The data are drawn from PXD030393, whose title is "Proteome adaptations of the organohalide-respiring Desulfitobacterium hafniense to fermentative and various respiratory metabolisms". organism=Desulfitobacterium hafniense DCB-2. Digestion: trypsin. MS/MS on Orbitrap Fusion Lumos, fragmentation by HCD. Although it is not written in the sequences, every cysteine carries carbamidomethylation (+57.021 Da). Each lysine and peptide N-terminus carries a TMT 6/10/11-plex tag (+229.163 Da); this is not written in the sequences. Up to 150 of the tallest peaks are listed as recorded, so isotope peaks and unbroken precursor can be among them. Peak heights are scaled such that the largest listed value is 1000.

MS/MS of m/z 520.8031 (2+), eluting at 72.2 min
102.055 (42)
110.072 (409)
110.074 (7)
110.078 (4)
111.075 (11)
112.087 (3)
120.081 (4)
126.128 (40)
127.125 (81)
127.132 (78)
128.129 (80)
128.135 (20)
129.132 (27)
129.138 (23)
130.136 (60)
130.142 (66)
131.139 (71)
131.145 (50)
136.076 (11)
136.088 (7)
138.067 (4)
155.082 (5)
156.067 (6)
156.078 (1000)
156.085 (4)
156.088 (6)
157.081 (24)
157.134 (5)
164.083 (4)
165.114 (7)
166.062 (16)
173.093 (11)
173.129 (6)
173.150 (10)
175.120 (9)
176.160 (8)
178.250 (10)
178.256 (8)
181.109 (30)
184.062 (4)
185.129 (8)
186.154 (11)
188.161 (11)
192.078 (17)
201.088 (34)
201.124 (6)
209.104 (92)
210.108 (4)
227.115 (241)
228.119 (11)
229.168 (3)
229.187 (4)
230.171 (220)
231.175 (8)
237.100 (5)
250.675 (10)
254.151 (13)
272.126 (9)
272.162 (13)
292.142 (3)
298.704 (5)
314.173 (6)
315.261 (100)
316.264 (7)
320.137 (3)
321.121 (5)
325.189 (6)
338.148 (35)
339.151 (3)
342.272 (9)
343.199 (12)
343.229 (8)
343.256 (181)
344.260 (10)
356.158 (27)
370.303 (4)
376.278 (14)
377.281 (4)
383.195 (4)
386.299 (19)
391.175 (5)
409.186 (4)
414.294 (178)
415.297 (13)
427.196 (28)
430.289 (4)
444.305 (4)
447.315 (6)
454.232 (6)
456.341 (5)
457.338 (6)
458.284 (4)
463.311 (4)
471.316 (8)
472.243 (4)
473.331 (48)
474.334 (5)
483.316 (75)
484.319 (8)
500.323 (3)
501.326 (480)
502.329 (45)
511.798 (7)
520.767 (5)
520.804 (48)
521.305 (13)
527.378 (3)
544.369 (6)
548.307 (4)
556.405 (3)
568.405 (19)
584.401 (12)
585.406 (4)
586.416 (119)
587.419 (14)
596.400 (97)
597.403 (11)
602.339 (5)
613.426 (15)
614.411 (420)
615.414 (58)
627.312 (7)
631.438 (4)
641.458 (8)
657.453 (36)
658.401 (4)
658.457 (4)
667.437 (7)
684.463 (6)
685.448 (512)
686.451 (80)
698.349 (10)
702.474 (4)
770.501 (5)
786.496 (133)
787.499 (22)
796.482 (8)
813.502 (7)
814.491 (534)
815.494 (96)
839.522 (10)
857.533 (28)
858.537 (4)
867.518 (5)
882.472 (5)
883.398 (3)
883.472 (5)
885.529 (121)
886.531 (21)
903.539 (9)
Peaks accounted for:
mz,ion
156.08,y1
227.12,y2
356.16,y3
427.20,y4
627.31,y6
698.35,y7
343.26,b1
414.29,b2
501.33,b3
614.41,b4
685.45,b5
814.49,b6
885.53,b7
138.07,y1-H2O
209.10,y2-H2O
338.15,y3-H2O
409.19,y4-H2O
483.32,b3-H2O
596.40,b4-H2O
667.44,b5-H2O
796.48,b6-H2O
867.52,b7-H2O
315.26,a1
386.30,a2
473.33,a3
586.42,a4
657.45,a5
786.50,a6
857.53,a7
511.80,prec-H2O++
520.80,prec++
157.13,internal-IA-CO
173.09,internal-AE-CO
173.13,internal-SI-CO
185.13,internal-IA
201.09,internal-AE
201.12,internal-SI
254.15,internal-ASI-H2O
272.13,internal-AEA
272.16,internal-ASI
314.17,internal-IAE
343.20,internal-ASIA
102.06,imm E
110.07,imm H
230.17,intact tag
126.13,tag reporter
127.13,tag reporter
127.13,tag reporter
128.13,tag reporter
128.14,tag reporter
129.13,tag reporter
129.14,tag reporter
130.14,tag reporter
130.14,tag reporter
131.14,tag reporter
131.15,tag reporter
111.08,imm H isotope
157.08,y1 isotope
210.11,y2-H2O isotope
228.12,y2 isotope
231.18,intact tag isotope
316.26,a1 isotope
339.15,y3-H2O isotope
344.26,b1 isotope
415.30,b2 isotope
474.33,a3 isotope
484.32,b3-H2O isotope
502.33,b3 isotope
521.31,prec++ isotope
587.42,a4 isotope
597.40,b4-H2O isotope
615.41,b4 isotope
658.46,a5 isotope
686.45,b5 isotope
787.50,a6 isotope
815.49,b6 isotope
858.54,a7 isotope
886.53,b7 isotope
Top candidate: IASIAEAH
Confidence: 0.99
Other contenders: none in contention
Calculated monoisotopic mass: 1039.5865 Da
Mass error: +4.9 ppm
Explained intensity: 93%
Cleavages seen: 7 of 7
Species: Desulfitobacterium hafniense
Neutral mass: 1039.592 Da
Order taken from the database: none